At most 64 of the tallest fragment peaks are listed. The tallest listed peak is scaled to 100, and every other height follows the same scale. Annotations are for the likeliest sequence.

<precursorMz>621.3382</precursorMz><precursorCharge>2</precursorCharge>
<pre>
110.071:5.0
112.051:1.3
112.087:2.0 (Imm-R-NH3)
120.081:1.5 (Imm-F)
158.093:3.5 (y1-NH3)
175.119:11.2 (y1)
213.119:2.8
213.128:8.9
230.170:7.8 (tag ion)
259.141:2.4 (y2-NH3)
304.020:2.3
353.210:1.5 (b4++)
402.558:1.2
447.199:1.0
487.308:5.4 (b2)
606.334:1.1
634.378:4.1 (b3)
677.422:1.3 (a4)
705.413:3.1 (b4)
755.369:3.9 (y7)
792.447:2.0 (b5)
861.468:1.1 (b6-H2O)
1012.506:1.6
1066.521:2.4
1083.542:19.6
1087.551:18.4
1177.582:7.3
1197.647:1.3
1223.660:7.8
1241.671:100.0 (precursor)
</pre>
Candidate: [TMT6plex]-KEFASSSTR (prob. 0.50); else K[TMT6plex]EFASSSTR (prob. 0.35)
These differ only in where the modification sits.
Species: Homo sapiens
Neutral mass: 1240.662 Da

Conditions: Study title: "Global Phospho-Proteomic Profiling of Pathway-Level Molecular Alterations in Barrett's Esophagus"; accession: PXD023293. The biological material was derived from Homo sapiens. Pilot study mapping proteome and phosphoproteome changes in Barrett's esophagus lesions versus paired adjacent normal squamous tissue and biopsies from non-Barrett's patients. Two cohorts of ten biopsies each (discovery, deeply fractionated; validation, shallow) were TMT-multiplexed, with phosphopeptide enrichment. Experimental condition: material: esophageal biopsy; multiplexed: Barrett's esophagus, paired adjacent normal and non-Barrett's control biopsies. Proteolysis was carried out with trypsin. The mass spectrometer was Q Exactive HF-X. The software merged each recognised isotope cluster into one peak at charge 1.